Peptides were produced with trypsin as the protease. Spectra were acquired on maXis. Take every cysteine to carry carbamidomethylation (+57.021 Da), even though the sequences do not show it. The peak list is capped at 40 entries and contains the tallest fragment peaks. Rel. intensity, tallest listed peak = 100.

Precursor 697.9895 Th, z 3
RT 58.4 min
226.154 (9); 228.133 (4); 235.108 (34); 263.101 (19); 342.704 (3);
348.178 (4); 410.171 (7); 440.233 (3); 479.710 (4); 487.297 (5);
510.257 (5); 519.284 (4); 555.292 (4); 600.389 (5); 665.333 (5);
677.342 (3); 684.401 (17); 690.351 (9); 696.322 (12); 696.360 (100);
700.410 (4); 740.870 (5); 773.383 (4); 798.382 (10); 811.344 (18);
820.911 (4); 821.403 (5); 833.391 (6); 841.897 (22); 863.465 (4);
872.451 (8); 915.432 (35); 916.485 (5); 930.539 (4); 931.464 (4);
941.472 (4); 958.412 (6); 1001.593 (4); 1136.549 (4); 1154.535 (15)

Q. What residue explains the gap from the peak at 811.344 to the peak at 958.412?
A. The gap equals 147.068 and corresponds to phenylalanine (F), which has a residue mass of 147.068.

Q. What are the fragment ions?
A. [(226.15, "int PK"), (235.11, "a2"), (263.10, "b2"), (410.17, "b3"), (479.71, "y8^2+"), (510.26, "y4"), (690.35, "y12^2+"), (696.32, "y6"), (740.87, "y13^2+"), (798.38, "y14^2+"), (811.34, "y7"), (833.39, "y15-17^2+"), (841.90, "y15^2+"), (915.43, "y16^2+"), (958.41, "y8"), (1154.54, "y10")]

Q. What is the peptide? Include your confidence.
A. DFFSDTPKPVFN[+0.9840]GESFEK - 0.99

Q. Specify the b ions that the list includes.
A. b2 and b3.